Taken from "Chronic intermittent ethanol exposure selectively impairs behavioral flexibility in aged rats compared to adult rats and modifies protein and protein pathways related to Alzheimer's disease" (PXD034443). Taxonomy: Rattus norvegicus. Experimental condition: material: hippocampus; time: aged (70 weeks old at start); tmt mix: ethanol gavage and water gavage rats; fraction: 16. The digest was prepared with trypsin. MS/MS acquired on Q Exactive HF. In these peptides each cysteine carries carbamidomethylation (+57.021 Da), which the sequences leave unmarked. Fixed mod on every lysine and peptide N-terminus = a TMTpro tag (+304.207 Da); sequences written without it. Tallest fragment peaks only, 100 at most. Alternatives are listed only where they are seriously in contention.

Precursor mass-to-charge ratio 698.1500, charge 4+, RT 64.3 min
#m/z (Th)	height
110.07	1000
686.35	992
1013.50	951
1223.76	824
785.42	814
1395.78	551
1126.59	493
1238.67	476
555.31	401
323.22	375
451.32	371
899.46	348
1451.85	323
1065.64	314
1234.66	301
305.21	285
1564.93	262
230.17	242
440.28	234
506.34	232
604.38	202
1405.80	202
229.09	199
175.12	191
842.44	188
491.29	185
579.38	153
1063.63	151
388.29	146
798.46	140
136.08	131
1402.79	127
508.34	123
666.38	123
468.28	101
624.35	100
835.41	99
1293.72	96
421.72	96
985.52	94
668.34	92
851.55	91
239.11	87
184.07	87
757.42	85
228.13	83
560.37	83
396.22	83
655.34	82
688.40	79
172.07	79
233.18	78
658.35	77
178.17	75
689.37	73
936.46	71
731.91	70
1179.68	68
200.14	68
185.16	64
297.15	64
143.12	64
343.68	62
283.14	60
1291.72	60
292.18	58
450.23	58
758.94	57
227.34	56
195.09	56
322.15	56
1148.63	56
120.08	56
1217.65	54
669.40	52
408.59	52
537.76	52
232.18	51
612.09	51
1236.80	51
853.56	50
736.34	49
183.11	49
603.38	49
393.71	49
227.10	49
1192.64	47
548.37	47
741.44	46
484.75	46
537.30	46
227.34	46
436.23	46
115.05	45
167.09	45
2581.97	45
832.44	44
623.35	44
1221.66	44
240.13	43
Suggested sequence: YSMVGGNLVINNPDKQK [high, 99%]
Chemical formula: C105[13C]21H208N26[15N]6O35S | Error: -0.7 ppm | Bond coverage: 15 of 16 | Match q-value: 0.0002 | Organism: Rattus norvegicus
Explained peaks: 451.32 y1, 579.38 y2, 506.34 y3^2, 1223.76 y5, 408.59 y5^3, 669.40 y6^2, 1451.85 y7, 1564.93 y8, 468.28 b1, 555.31 b2, 686.35 b3, 785.42 b4, 842.44 b5, 899.46 b6, 1013.50 b7, 1126.59 b8, 603.38 y5-18^2, 537.30 b2-18, 668.34 b3-18, 440.28 a1, 658.35 a3, 757.42 a4, 985.52 a7, 115.05 int(GG), 172.07 int(GN), 200.14 int(NL-28), 228.13 int(NL), 229.09 int(NN), 136.08 imm. Y, 305.21 whole tag